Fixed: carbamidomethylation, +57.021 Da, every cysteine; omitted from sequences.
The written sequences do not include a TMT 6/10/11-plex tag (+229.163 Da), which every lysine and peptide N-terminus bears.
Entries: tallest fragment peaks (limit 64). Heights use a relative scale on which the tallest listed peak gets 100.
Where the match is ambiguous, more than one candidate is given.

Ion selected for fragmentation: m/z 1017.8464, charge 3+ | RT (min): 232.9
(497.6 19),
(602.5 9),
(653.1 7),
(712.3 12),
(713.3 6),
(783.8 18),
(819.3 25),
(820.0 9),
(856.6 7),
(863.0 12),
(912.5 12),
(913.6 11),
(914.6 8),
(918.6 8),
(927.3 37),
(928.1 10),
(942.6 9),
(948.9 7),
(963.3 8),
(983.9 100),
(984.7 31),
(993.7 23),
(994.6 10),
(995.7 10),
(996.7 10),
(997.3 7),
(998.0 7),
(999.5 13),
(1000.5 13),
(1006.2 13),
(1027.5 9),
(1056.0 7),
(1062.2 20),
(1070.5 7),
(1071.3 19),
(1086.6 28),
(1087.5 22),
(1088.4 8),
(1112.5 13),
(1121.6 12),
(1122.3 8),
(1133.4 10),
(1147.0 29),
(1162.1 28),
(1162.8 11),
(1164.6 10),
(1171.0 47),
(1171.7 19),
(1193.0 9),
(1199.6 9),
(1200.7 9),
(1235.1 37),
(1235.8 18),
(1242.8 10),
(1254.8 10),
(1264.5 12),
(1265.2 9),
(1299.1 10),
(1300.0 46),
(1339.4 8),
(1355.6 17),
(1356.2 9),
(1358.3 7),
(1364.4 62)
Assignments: {"497.6": "b7(2+)", "602.5": "b9(2+)", "653.1": "b10(2+)", "712.3": "y5", "713.3": "y5 13C", "783.8": "b13(2+)", "819.3": "b14(2+)", "863.0": "b15(2+)", "912.5": "y7", "927.3": "b16(2+)", "983.9": "b17(2+)", "993.7": "b7", "994.6": "b7 13C", "999.5": "y8", "1027.5": "b18(2+)", "1070.5": "b19(2+)", "1086.6": "y9", "1087.5": "y9 13C", "1171.0": "b21(2+)", "1199.6": "y10", "1235.1": "b22(2+)", "1355.6": "y25(2+) or b24-17(2+)"}
First choice: LLISHEAPLTGGFASEISSTVQEECF
Match probability: 99%
Other contenders: none close
PTMs: only the fixed ones; Precursor error: +2.1 ppm; Explained intensity: 45%; Bond coverage: 12 of 25; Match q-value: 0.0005; Protein: 2-oxoisovalerate dehydrogenase subunit beta, mitochondrial (Bckdhb, P35738); Position in protein: 323-348; Organism: Rattus norvegicus; Residues whose order the peaks leave open: L1-A7, P8-L9, G11-F13, T20-V21, E23-F26

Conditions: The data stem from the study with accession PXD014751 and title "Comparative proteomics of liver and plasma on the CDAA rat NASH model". Source species: Rattus norvegicus. The sample: strain: Han Wistar (RjHan:WI); time: 12 weeks on diet; diet: CDAA and CSAA animals mixed in one TMT plex. Digestion of the proteins employed trypsin. The measurements used Orbitrap Fusion Lumos as the mass spectrometer and CID for fragmentation. Fragment tolerance: 0.5 m/z.